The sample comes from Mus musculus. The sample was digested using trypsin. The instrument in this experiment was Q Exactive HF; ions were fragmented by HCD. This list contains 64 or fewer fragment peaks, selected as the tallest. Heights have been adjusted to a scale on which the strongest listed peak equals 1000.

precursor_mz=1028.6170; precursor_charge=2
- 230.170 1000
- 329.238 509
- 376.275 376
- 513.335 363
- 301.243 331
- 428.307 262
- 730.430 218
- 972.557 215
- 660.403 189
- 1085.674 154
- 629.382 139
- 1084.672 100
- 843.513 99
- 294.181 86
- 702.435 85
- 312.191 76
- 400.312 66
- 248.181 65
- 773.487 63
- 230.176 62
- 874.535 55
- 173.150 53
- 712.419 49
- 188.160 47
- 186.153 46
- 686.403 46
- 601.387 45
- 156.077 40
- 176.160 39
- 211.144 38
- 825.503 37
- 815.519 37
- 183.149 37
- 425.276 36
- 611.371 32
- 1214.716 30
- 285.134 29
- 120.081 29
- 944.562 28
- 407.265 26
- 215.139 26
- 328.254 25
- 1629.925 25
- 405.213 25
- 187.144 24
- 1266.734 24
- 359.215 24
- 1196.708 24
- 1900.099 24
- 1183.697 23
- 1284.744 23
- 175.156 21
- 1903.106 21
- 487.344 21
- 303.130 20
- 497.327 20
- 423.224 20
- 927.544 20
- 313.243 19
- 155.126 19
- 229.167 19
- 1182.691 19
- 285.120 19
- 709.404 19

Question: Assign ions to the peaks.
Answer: 376.28 -> y1, 513.34 -> y2, 660.40 -> y3, 773.49 -> y4, 874.54 -> y5, 1084.67 -> y7, 329.24 -> b1, 428.31 -> b2, 629.38 -> b4, 730.43 -> b5, 843.51 -> b6, 972.56 -> b7, 1182.69 -> b9, 497.33 -> b3-H2O, 611.37 -> b4-H2O, 712.42 -> b5-H2O, 825.50 -> b6-H2O, 301.24 -> a1, 400.31 -> a2, 487.34 -> a3, 601.39 -> a4, 702.44 -> a5, 815.52 -> a6, 944.56 -> a7, 183.15 -> int PL-CO, 187.14 -> int TI-CO, 211.14 -> int PL, 215.14 -> int TI, 285.12 -> int SNT-H2O, 285.13 -> int FH, 294.18 -> int PLT-H2O, 303.13 -> int SNT, 312.19 -> int PLT, 425.28 -> int PLTL, 709.40 -> int PLTLFH, 120.08 -> F immonium, 230.17 -> whole tag, 1183.70 -> b9 isotope

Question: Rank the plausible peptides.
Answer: [+229.1629]-VVSNTIEPLTLFHK[+229.1629], probability 0.99

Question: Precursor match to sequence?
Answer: The theoretical m/z is 1028.6140, which gives an error of +2.9 ppm.